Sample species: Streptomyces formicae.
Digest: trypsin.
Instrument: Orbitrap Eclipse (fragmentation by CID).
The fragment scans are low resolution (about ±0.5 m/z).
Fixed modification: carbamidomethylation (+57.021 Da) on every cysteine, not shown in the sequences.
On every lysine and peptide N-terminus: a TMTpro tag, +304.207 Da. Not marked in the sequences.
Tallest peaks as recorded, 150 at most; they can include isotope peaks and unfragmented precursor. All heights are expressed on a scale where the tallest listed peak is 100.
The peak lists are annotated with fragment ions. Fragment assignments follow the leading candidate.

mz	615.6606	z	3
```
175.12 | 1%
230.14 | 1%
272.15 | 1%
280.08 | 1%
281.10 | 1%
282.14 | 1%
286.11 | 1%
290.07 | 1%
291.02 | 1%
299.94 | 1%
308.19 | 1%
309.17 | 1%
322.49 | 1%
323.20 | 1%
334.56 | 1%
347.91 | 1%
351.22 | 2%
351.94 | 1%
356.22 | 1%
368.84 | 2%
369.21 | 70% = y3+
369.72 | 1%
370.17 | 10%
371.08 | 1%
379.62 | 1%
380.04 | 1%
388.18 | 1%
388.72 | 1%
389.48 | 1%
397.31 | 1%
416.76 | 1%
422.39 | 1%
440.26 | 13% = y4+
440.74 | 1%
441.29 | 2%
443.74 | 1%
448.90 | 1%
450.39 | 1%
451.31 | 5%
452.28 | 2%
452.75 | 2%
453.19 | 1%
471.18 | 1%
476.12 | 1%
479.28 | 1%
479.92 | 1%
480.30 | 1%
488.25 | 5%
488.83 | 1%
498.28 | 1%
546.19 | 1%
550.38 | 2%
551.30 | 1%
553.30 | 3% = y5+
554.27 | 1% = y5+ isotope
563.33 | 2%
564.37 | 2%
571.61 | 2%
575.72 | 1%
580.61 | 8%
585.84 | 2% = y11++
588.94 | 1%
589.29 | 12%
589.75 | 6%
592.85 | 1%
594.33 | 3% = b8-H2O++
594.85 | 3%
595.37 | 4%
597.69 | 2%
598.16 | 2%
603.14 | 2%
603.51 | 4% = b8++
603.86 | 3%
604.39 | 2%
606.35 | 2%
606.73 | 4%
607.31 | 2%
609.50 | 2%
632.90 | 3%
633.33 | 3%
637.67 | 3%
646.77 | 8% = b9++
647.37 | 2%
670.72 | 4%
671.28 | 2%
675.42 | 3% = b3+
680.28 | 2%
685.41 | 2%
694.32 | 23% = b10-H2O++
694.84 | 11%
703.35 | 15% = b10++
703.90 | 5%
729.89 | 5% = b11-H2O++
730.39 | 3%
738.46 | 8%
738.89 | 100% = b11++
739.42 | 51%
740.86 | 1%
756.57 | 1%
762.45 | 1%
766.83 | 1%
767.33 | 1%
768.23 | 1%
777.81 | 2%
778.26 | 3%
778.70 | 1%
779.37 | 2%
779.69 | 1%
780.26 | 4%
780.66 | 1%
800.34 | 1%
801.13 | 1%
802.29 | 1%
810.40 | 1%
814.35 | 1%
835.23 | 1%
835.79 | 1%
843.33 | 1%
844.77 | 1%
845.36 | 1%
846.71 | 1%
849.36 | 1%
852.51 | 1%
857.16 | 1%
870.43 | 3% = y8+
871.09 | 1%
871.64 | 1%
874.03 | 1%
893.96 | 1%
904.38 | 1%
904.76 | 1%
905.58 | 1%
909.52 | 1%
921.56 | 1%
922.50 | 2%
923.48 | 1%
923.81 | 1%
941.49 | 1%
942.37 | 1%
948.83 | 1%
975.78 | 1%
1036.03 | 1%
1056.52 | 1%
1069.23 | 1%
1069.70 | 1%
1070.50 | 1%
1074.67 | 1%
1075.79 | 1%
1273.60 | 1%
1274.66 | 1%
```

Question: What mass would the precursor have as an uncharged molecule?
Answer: Applying (m/z − 1.00728) × 3 yields 1843.960 Da.

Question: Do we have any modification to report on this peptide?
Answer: No modifications to list.

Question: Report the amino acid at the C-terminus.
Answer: Arginine, written R.

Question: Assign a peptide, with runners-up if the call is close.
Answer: QLETQADDSLAPPR (confident)

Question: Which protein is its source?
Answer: Cell wall synthesis protein Wag31 (KY5_2057c, A0A291Q6F7), residues 272 to 285 (not unique: other genes encoding it, 1).

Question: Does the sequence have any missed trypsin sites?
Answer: No missed cleavages.

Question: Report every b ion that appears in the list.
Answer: b3, b8, b9, b10 and b11.